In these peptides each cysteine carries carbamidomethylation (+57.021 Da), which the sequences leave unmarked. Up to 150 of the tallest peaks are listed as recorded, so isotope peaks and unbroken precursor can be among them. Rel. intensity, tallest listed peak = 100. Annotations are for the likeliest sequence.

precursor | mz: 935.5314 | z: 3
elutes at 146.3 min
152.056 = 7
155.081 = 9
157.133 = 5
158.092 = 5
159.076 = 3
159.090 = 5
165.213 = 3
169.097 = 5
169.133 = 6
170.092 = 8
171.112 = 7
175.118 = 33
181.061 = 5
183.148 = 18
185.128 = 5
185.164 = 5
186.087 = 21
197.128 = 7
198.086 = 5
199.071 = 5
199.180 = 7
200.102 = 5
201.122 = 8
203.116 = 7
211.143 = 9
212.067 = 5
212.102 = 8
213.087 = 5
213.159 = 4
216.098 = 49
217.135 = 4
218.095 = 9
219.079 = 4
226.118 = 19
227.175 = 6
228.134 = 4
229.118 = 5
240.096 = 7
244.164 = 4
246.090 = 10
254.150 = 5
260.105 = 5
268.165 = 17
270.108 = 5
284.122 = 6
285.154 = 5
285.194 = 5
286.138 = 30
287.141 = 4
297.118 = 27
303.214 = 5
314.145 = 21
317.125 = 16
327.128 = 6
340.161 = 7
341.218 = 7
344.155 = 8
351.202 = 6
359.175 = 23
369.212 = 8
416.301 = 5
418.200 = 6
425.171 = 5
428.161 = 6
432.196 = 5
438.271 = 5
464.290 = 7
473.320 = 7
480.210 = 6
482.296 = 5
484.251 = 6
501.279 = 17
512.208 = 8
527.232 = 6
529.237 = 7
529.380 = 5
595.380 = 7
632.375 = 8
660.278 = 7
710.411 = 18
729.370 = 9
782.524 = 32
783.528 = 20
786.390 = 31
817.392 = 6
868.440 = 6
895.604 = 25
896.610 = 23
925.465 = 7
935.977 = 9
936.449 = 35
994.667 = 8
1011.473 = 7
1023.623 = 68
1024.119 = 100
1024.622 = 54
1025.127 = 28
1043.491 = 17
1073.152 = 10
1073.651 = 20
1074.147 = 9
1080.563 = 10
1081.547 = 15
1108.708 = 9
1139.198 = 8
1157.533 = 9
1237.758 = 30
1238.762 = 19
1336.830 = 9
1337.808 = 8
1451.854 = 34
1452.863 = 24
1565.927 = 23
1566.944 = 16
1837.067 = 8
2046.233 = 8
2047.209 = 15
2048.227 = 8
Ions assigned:
  175.118 y1
  303.214 y2
  416.301 y3
  529.380 y4
  782.524 y7
  895.604 y8
  994.667 y9
  1108.708 y10
  1237.758 y11
  1336.830 y12
  1451.854 y13
  2046.233 y19
  1023.623 y19(2+)
  1073.152 y20(2+)
  216.098 b2
  344.155 b3
  529.237 b5
  660.278 b6
  158.092 y1-NH3
  198.086 b2-H2O
  199.071 b2-NH3
  327.128 b3-NH3
  512.208 b5-NH3
  254.150 internal GPV
  268.165 internal PLG
  314.145 internal QQG
  317.125 internal GQM
  359.175 internal QMV
  369.212 internal PLGT
  482.296 internal PLGTL
  595.380 internal PLGTLI
  783.528 y7+i
  896.610 y8+i
  1024.119 y19(2+)+i
  1024.622 y19(2+)+2i
  1025.127 y19(2+)+3i
  1073.651 y20(2+)+i
  1074.147 y20(2+)+2i
  1238.762 y11+i
  1452.863 y13+i
First choice: SQQGQMVPLGTLIDVENVLGPVLLKR, 99%
PTMs: none
Matched intensity: 53%
Backbone bonds with an ion: 16 of 25
Protein: Efflux pump membrane transporter (SPO1397, Q5LTL7)
Organism: Ruegeria pomeroyi
Neutral mass: 2803.572 Da

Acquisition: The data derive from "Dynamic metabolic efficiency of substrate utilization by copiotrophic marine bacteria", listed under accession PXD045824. Species in the dataset: Alteromonas macleodii and Ruegeria pomeroyi DSS-3. Conditions of this sample: strain: DSS-3; material: cells; medium: glucose + acetate. Proteins were subjected to digestion with trypsin. Analysis was carried out on Orbitrap Fusion.